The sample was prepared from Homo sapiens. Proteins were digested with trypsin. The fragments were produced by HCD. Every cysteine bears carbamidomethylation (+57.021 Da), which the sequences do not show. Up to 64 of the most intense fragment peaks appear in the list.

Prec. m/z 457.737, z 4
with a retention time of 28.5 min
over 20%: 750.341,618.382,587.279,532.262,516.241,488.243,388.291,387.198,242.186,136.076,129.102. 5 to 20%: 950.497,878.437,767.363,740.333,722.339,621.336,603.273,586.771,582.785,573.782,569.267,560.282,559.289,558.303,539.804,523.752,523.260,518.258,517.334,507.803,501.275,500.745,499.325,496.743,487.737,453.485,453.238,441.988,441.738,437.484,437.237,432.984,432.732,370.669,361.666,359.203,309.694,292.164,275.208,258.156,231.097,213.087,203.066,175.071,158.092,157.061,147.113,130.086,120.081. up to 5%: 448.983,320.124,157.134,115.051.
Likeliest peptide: RTEEAYKNAM[Oxidation]TELKK
Match probability: 0.99
Close rivals: none
Chemical formula: C77H130N22O27S | Monoisotopic mass: 1826.9196 Da | From protein: Ceramide transfer protein (CERT1, Q9Y5P4) | Residues: 286-300 | Organism: Homo sapiens | Measured neutral mass: 1826.919 Da | Stretches of unproven order: R1-T2
Fragment matches: 129.102 (y1-H2O), 130.086 (y1-NH3), 136.076 (Y immonium), 147.113 (y1), 213.087 (int. TE-H2O), 231.097 (int. TE), 242.186 (int. LK), 258.156 (b2), 275.208 (y2), 292.164 (int. YK), 309.694 (y5 2+), 359.203 (a3), 387.198 (b3), 388.291 (y3), 441.738 (precursor-CH4SO 4+), 441.988 (precursor-CH4SO 4+ 13C), 453.238 (precursor-H2O 4+), 453.485 (precursor-NH3 4+), 487.737 (b8-H2O 2+), 488.243 (a4), 496.743 (b8 2+), 499.325 (y4-H2O), 507.803 (y9-CH4SO 2+), 516.241 (b4), 517.334 (y4), 523.260 (b9-H2O 2+), 523.752 (b9-NH3 2+), 532.262 (b9 2+), 539.804 (y9 2+), 569.267 (b5-H2O), 587.279 (b5), 618.382 (y5), 621.336 (y10 2+), 750.341 (b6), 878.437 (b7), 950.497 (y8)